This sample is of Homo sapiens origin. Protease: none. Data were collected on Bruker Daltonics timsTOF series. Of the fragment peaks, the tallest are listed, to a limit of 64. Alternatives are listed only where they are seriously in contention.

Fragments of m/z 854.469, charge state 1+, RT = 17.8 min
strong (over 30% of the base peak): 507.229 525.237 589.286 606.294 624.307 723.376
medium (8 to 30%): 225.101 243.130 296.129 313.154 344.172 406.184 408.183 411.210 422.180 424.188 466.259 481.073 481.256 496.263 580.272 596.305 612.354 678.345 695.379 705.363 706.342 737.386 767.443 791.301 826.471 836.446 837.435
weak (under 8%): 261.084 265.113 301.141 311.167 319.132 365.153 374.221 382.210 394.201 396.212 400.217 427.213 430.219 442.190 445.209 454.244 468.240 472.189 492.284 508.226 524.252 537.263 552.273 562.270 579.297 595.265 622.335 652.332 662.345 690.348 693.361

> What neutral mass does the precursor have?
From (m/z − 1.00728) × 1 we get 853.462 Da.

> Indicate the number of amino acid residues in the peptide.
Peptide length = 8 residues.

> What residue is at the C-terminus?
Residue: leucine or isoleucine (L/I).

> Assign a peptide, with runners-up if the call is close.
* SHAQTVVL [confident, 99%]

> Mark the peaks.
225.101 = b2 | 296.129 = b3 | 400.217 = int(AQTV) | 406.184 = b4-H2O | 424.188 = b4 | 507.229 = b5-H2O | 508.226 = b5-NH3 | 525.237 = b5 | 596.305 = a6 | 606.294 = b6-H2O | 612.354 = y6-H2O | 624.307 = b6 | 695.379 = a7 | 705.363 = b7-H2O | 706.342 = b7-NH3 | 723.376 = b7 | 767.443 = y7 | 836.446 = precursor-H2O | 837.435 = precursor-NH3